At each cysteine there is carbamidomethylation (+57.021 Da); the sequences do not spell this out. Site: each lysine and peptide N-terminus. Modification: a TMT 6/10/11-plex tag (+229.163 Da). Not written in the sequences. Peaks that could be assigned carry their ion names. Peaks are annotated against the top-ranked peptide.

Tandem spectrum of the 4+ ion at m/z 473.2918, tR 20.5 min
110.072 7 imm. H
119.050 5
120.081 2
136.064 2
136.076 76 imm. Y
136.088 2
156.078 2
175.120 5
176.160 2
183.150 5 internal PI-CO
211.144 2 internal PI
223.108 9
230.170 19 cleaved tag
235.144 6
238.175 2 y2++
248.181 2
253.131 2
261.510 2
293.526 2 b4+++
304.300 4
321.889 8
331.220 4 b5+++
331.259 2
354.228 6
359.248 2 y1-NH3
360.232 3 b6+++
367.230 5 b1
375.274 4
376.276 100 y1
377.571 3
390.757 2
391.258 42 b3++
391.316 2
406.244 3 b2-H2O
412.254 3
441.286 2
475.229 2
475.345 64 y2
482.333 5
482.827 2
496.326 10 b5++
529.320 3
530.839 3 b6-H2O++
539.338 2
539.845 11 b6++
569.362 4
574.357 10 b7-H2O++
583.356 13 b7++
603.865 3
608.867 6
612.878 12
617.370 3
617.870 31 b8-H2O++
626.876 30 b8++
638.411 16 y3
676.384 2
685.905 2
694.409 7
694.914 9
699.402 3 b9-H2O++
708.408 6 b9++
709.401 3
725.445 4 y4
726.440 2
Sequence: HGKPISSSYVK, probability 99%
Mods: only the fixed ones; Bond coverage: 9 of 10; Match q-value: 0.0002; Organism: Rattus norvegicus; Order taken from the database: G2-K3

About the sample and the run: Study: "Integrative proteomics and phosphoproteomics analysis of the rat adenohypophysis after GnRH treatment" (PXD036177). The material is from Rattus norvegicus. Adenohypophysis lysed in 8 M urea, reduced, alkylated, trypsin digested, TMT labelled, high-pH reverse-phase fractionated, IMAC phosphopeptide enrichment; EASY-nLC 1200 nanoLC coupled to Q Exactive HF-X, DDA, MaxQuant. Conditions of this sample: material: adenohypophysis; multiplexed conditions: negative control and GnRH (gonadorelin) treated. Digestion of the proteins employed trypsin. MS2 fragmentation method: HCD.